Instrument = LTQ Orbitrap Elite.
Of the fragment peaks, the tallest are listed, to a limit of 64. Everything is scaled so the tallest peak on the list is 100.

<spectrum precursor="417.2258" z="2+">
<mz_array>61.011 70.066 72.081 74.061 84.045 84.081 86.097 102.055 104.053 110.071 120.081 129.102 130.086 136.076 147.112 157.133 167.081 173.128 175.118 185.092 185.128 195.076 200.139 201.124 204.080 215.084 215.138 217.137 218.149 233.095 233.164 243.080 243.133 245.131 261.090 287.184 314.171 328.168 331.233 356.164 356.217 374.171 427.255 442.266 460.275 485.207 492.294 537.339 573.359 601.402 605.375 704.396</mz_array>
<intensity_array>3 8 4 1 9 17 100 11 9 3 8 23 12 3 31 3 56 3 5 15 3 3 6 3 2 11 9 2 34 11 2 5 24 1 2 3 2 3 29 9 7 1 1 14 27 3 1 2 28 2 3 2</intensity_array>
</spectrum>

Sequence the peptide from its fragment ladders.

The precursor m/z of 417.2258 at charge 2+ translates to a neutral mass of 832.437 Da.

Beginning at water plus a proton (19.018), read the y ions from the C-terminus:
y1 147.112: +128.094 = K
y2 218.149: +71.037 = A
y3 331.233: +113.084 = L/I
y4 460.275: +129.042 = E
y5 573.359: +113.084 = L/I
y6 704.396: +131.037 = M
Going from the last y ion to the whole peptide (MH+): 129.05 = perhaps E

With a proton (1.007) as the starting point, the b ladder from the N-terminus reads:
b2 261.090: +260.083 = possibly E + M (order not shown)
b3 374.171: +113.081 = L/I

The steps fix {129.05}MLELAK, where a mass stands for residues that they leave open. Read L as L or I.

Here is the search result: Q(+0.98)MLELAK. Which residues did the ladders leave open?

The gap of 129.05 is Q(+0.98), calculated 129.043.
Whole peptide: calculated 832.436 Da, measured 832.437.

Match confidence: 99%
What each peak is: y1 at 147.112, y2 at 218.149, y3 at 331.233, y4 at 460.275, y5 at 573.359, y5²⁺ at 287.184, y6 at 704.396, b2 at 261.090, b3 at 374.171, y1-H2O at 129.102, y1-NH3 at 130.086, y2-H2O at 200.139, y2-NH3 at 201.124, y4-H2O at 442.266, b2-H2O at 243.080, b3-H2O at 356.164, b4-H2O at 485.207, a1 at 102.055, a2 at 233.095, internal-LA-CO at 157.133, internal-LA at 185.128, internal-LE-CO at 215.138, internal-ML-CO at 217.137, internal-LE at 243.133, internal-ML at 245.131, internal-ELA at 314.171, internal-LEL at 356.217, internal-LELA at 427.255, E-H2O immonium at 84.045, K-NH3 immonium at 84.081, L/I immonium at 86.097, M immonium at 104.053